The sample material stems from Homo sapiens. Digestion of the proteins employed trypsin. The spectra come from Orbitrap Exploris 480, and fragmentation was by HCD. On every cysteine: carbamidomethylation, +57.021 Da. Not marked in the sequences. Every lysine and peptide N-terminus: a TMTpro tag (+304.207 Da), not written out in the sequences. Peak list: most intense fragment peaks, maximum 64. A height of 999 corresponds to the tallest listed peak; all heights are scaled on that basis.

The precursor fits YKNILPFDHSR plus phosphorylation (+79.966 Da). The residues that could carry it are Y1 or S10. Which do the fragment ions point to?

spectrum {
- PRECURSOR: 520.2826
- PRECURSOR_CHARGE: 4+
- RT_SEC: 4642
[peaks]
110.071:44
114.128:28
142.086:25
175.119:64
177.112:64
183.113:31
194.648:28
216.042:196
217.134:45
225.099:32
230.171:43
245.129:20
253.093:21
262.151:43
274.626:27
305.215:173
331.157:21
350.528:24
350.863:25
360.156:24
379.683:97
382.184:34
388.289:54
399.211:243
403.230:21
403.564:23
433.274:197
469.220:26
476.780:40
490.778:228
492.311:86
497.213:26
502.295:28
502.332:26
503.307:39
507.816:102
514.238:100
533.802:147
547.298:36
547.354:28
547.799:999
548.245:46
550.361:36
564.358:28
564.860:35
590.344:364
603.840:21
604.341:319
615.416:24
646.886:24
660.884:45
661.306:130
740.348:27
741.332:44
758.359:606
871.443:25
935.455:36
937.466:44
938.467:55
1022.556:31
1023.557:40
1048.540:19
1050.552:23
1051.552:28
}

The site is Y1: Y[+79.9663]KNILPFDHSR. The ions b3++ at 547.799, b4++ at 604.341 and y6+ at 758.359 fit Y1 and not S10.

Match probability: 0.99
Peak labels: 110.071: Imm-H, 175.119: y1+, 216.042: Imm-Y(ph), 217.134: int(PF-CO), 225.099: int(HS), 245.129: int(PF), 253.093: int(DH), 262.151: y2+, 305.215: whole tag, 331.157: y5++, 360.156: int(PFD), 379.683: y6++, 382.184: y3-NH3+, 399.211: y3+, 490.778: b2++, 497.213: y4-NH3+, 514.238: y4+, 547.354: int(KN), 547.799: b3++, 548.245: b1+, 604.341: b4++, 660.884: b5++, 661.306: y5+, 740.348: y6-H2O+, 741.332: y6-NH3+, 758.359: y6+, 871.443: y7+